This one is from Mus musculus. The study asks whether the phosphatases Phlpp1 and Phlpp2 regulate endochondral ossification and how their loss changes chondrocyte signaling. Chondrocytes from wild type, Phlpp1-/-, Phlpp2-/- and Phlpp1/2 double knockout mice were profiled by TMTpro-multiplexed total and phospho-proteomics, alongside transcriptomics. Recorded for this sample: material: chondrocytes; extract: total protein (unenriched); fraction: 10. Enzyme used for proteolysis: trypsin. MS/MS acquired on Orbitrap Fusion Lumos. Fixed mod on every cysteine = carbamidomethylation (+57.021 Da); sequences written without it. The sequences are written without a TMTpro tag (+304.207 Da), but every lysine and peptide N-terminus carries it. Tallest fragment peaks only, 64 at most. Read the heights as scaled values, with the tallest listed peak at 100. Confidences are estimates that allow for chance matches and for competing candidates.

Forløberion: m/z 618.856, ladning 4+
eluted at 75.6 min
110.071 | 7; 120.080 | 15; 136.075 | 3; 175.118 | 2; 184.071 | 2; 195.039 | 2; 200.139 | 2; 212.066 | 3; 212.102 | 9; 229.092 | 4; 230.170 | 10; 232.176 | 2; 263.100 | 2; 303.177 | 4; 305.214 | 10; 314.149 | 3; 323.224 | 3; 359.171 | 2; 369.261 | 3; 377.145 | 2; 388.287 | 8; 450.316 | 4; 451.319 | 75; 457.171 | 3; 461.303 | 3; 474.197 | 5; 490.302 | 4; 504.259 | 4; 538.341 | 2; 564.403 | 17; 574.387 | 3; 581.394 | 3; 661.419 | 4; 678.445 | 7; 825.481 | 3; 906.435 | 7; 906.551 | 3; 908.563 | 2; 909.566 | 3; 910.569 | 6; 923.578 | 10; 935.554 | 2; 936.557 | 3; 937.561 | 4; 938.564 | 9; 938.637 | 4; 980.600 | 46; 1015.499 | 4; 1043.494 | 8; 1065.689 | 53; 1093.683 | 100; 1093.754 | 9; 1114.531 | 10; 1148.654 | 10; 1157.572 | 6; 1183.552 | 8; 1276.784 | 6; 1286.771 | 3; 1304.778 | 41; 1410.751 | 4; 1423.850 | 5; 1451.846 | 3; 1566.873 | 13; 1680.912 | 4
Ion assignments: 120.080 is immonium F, 212.102 is PN internal, 229.092 is NN internal, 263.100 is FD internal, 305.214 is intact tag, 359.171 is PNF internal, 369.261 is b1(2+), 377.145 is NFD internal, 451.319 is y1, 474.197 is PNFD internal, 538.341 is b5-H2O(2+), 564.403 is y2, 661.419 is y3-NH3, 678.445 is y3, 923.578 is b3, 980.600 is b4, 1065.689 is a5, 1093.683 is b5, 1276.784 is a7, 1286.771 is b7-H2O, 1304.778 is b7, 1423.850 is a8, 1451.846 is b8, 1566.873 is b9, 1680.912 is b10
Shortlist: {"KGEGLPNFDNNNIK": 0.99}
Modified residues: only the fixed ones | Molecular formula: C91[13C]21H181N23[15N]6O32 | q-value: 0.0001 | Protein match: DnaJ homolog subfamily B member 11 (Dnajb11, Q99KV1) | Residues: 302-315